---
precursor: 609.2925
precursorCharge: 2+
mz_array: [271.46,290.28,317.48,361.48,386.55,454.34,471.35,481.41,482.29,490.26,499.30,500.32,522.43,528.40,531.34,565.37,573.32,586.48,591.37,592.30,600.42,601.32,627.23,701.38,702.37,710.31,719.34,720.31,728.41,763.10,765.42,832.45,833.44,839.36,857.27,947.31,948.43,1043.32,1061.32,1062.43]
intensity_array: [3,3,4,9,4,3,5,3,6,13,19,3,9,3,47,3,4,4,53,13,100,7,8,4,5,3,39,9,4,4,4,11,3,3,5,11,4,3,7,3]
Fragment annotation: 290.28 = y2; 361.48 = y3; 490.26 = y4; 591.37 = y5; 719.34 = y6; 832.45 = y7; 947.31 = y8; 531.34 = y9++; 499.30 = b5; 627.23 = b6; 728.41 = b7; 857.27 = b8; 573.32 = y5-H2O; 701.38 = y6-H2O; 702.37 = y6-NH3; 522.43 = y9-H2O++; 481.41 = b5-H2O; 482.29 = b5-NH3; 710.31 = b7-H2O; 839.36 = b8-H2O; 471.35 = a5; 600.42 = p-H2O++; 500.32 = b5 isotope; 592.30 = y5 isotope; 720.31 = y6 isotope; 833.44 = y7 isotope; 948.43 = y8 isotope
Assignment: GVNDLQTEADR, 99%
Matched intensity: 89% | Cleavages seen: 8 of 10 | From protein: 3'(2'),5'-bisphosphate nucleotidase 1 (BEMITA_LOCUS381, A0A9N9ZZ12) | Protein positions: 41-51 | Precursor neutral mass: 1216.570 Da | Order taken from the database: G1-V2, D10-R11

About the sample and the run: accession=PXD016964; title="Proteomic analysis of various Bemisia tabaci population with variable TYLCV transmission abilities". organism=Bemisia tabaci. Experimental condition: material: whole adult insects; medium: cotton seedlings. Proteins were digested with trypsin. Source instrument: LTQ Orbitrap Velos. Fragment tolerance: 0.5 m/z.